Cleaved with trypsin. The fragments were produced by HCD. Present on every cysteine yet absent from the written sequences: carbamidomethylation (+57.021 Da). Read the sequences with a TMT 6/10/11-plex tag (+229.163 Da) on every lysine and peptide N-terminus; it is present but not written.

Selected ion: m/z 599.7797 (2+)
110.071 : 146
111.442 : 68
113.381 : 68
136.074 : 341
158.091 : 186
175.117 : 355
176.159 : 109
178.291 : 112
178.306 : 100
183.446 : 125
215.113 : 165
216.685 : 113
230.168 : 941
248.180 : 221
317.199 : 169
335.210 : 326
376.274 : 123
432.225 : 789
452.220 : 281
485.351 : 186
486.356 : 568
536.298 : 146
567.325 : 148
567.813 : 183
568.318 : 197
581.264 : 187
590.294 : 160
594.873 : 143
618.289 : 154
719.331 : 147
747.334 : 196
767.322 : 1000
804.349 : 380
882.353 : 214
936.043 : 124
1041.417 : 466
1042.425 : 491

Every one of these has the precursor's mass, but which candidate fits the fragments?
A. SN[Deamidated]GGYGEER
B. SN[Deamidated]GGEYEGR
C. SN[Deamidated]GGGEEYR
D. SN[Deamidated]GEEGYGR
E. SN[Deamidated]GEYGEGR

Choice D, SN[Deamidated]GEEGYGR.

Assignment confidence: 0.99
Ion assignments:
175.117  y1
452.220  y4
581.264  y5
767.322  y7
882.353  y8
317.199  b1
432.225  b2
618.289  b4
747.334  b5
804.349  b6
158.091  y1-17
215.113  y2-17
590.294  a4
719.331  a5
136.074  Imm-Y
230.168  cleaved tag